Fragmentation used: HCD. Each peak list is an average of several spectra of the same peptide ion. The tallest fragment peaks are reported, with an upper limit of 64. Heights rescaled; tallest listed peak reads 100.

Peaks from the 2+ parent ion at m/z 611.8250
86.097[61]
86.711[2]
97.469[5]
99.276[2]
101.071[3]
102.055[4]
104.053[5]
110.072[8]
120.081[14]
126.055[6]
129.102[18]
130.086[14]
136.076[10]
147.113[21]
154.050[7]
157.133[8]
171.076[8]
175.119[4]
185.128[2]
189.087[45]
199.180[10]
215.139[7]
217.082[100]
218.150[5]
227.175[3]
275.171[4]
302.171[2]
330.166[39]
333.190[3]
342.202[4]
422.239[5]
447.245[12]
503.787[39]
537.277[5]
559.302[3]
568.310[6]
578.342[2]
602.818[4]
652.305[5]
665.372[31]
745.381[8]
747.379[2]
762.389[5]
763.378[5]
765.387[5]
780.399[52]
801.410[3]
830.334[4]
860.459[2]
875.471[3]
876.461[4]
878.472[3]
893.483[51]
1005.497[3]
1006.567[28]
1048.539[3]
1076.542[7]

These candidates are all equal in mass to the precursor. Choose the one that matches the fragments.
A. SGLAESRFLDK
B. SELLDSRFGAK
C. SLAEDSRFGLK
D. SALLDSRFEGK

(B)
Matching b and y ions: 3 for A, 18 for B, 3 for C and 4 for D.

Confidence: firm, 99%
Assignments:
147.113	y1
218.150	y2
275.171	y3
422.239	y4
578.342	y5
665.372	y6
333.190	y6(2+)
780.399	y7
893.483	y8
447.245	y8(2+)
1006.567	y9
503.787	y9(2+)
568.310	y10(2+)
217.082	b2
330.166	b3
801.410	b7
1005.497	b9
1076.542	b10
129.102	y1-H2O
130.086	y1-NH3
762.389	y7-H2O
763.378	y7-NH3
875.471	y8-H2O
876.461	y8-NH3
559.302	y10-H2O(2+)
189.087	a2
302.171	a3
1048.539	a10
602.818	precursor-H2O(2+)
199.180	internal-LL-CO
227.175	internal-LL
342.202	internal-LLD
86.097	immonium L/I
102.055	immonium E
120.081	immonium F